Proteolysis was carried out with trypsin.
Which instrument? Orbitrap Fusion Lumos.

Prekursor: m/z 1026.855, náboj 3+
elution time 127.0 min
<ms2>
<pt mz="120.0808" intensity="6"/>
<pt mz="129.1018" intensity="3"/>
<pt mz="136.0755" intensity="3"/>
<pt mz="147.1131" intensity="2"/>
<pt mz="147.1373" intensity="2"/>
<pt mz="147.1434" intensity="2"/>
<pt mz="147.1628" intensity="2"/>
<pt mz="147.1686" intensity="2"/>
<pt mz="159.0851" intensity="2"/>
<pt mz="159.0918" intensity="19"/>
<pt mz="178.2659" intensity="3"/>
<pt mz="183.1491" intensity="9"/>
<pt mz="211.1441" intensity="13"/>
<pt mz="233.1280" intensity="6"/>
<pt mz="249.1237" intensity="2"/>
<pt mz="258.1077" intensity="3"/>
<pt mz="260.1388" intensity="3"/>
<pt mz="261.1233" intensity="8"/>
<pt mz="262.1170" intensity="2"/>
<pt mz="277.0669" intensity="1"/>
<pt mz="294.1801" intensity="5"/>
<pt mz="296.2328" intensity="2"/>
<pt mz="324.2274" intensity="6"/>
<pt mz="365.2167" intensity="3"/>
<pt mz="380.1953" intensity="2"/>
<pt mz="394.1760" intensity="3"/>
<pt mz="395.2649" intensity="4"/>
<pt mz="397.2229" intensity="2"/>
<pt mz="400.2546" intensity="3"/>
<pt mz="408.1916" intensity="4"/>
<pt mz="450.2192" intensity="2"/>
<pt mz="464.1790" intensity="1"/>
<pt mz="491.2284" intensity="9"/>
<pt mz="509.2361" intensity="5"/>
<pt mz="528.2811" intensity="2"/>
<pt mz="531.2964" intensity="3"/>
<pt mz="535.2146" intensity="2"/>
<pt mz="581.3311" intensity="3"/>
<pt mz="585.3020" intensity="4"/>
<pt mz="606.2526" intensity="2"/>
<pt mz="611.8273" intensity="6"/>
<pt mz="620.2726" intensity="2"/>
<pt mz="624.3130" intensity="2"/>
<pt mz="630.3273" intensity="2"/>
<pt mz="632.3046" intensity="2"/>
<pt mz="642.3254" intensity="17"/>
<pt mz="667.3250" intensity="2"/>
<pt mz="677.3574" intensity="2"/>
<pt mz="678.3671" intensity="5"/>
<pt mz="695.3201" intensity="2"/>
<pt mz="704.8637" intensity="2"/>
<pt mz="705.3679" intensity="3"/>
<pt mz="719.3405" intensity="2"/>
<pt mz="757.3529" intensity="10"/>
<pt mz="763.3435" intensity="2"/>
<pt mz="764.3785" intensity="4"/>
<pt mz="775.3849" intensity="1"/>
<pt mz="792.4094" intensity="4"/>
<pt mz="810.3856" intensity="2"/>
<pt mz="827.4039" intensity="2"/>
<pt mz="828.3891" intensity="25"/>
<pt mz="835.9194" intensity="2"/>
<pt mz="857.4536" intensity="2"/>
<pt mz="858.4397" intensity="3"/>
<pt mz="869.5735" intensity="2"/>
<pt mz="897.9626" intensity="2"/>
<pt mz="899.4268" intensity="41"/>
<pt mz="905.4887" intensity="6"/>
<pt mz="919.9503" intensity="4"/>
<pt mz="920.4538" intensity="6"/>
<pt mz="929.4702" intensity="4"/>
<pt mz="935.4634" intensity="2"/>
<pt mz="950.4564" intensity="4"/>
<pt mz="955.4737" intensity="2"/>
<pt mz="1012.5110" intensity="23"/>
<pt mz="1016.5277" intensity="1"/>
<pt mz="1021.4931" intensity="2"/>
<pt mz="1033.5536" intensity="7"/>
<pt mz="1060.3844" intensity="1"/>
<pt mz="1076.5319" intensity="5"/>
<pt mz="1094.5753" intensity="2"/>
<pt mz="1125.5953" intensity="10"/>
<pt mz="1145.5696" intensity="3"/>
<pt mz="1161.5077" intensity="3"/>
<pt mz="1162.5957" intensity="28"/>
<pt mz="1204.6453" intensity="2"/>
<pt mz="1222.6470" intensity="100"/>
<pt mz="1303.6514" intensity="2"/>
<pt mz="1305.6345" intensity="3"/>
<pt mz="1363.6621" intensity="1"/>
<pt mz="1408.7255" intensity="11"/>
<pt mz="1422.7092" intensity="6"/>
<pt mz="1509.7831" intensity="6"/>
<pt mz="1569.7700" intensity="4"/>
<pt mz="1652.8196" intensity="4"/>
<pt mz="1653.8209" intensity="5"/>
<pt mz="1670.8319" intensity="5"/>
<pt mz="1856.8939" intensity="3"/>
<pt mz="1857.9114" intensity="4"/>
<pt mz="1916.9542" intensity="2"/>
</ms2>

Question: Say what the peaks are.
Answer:
120.0808 → imm F
129.1018 → y1-18
136.0755 → imm Y
147.1131 → y1
159.0918 → imm W
183.1491 → internal PL-28
211.1441 → internal PL
233.1280 → internal PY-28
249.1237 → internal FT
258.1077 → internal QE
261.1233 → internal PY
262.1170 → internal FN
294.1801 → y2
324.2274 → internal PLI
365.2167 → y3
395.2649 → internal PLIA
397.2229 → internal WPL
400.2546 → b4
408.1916 → internal PYF
450.2192 → y9^2
509.2361 → internal PYFT
528.2811 → y4
531.2964 → b5
581.3311 → internal PLIAAD
585.3020 → y5
611.8273 → y12^2
630.3273 → b11^2
642.3254 → y6
678.3671 → b6
695.3201 → internal PYFTW
704.8637 → y13^2
705.3679 → y13^2 iso1
757.3529 → y7
775.3849 → b7-17
792.4094 → b7
810.3856 → y8-18
827.4039 → b14-17^2
828.3891 → y8
835.9194 → b14^2
899.4268 → y9
905.4887 → b8
919.9503 → b15-18^2
920.4538 → b15-17^2
1012.5110 → y10
1016.5277 → b9-17
1033.5536 → b9
1125.5953 → y11
1145.5696 → b10-17
1162.5957 → b10
1204.6453 → y12-18
1222.6470 → y12
1408.7255 → y13
1422.7092 → b12
1509.7831 → y14
1569.7700 → b13
1652.8196 → b14-18
1653.8209 → b14-17
1670.8319 → b14
1856.8939 → b15
1857.9114 → b15 iso1
1916.9542 → y17

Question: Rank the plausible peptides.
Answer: KSALMFNLQEPYFTWPLIAADGGYAFK (0.99)

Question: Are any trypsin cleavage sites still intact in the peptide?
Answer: n = 1; after K1.

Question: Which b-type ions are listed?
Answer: b4, b5, b6, b7, b8, b9, b10, b11, b12, b13, b14 and b15.